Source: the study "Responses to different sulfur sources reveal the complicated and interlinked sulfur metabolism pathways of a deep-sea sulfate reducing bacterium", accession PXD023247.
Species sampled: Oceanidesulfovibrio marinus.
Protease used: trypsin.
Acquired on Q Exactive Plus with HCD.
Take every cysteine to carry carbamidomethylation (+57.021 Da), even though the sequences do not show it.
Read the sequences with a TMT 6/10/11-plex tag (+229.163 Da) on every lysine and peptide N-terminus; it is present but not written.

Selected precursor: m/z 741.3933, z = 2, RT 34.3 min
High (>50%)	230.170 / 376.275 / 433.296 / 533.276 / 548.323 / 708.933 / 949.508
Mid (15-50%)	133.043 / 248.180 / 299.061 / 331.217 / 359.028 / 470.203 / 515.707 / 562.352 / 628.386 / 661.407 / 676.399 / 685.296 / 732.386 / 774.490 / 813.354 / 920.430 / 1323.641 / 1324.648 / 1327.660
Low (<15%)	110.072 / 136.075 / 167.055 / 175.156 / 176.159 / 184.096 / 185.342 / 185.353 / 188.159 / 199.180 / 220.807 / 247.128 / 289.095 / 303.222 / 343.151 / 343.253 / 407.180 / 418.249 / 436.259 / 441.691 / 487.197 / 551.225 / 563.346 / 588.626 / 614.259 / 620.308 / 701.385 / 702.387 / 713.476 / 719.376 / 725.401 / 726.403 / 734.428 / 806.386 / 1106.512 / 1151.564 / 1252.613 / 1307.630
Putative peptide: TSDSWNWK
Est. probability: 0.99
PTMs: only the fixed ones
Elemental formula: C62[13C]8H102N14[15N]2O19
Monoisotopic mass: 1480.7716 Da
Precursor mass error: +0.3 ppm
Intensity explained: 38%
Cleavages seen: 7 of 7
Precursor neutral mass: 1480.772 Da
Residues whose order the peaks leave open: none
Peak identities: 376.275 [y1], 562.352 [y2], 676.399 [y3], 949.508 [y5], 1151.564 [y7], 331.217 [b1], 418.249 [b2], 533.276 [b3], 620.308 [b4], 806.386 [b5], 920.430 [b6], 1106.512 [b7], 303.222 [a1], 732.386 [prec-H2O²⁺], 230.170 [intact tag]